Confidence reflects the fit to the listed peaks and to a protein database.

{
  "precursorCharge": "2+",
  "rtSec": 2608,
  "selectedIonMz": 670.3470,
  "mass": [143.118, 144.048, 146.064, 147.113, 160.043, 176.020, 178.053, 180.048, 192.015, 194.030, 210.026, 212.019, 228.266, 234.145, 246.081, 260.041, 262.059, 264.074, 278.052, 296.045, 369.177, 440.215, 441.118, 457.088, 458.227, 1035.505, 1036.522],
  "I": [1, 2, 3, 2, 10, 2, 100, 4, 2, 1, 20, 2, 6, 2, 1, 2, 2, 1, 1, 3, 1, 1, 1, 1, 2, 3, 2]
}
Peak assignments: nothing assigned
Suggested sequence: no confident match

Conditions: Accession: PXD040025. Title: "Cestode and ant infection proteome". The sample comes from Temnothorax nylanderi. The peptides result from digestion with trypsin. Peptides were fragmented with HCD and the spectra were recorded on Q Exactive HF.